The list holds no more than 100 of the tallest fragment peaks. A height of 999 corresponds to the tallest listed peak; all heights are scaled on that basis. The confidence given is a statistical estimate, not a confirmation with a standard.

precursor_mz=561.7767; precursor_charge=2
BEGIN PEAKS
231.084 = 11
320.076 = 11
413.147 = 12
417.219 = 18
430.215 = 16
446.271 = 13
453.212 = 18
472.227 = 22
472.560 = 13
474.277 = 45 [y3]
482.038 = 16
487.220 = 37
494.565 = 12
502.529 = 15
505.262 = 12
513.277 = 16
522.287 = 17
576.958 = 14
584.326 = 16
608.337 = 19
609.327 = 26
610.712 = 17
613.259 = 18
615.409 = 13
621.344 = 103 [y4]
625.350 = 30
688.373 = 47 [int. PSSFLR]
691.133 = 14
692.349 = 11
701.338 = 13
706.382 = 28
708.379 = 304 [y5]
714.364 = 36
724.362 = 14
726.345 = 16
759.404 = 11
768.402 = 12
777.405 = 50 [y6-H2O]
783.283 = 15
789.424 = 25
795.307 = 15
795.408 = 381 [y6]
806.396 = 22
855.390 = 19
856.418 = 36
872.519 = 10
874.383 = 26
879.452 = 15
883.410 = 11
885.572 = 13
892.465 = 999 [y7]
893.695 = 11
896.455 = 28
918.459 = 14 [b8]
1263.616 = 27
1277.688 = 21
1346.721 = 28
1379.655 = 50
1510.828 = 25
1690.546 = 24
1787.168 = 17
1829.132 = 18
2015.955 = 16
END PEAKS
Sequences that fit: {"ETPSSFLRW": "99%"}
Mods: none | Chemical formula: C52H75N13O15 | Intensity explained: 65% | Protein: Hyaluronan synthase 1 (HAS1, Q92839) | Protein positions: 364-372 | Measured neutral mass: 1121.539 Da | Order not fixed by the main ion series: E1-T2, L7-R8

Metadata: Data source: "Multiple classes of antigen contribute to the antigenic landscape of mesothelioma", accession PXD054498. Sample species: Homo sapiens. The experiment did not involve protease digestion of the sample. Which instrument? Bruker Daltonics timsTOF series.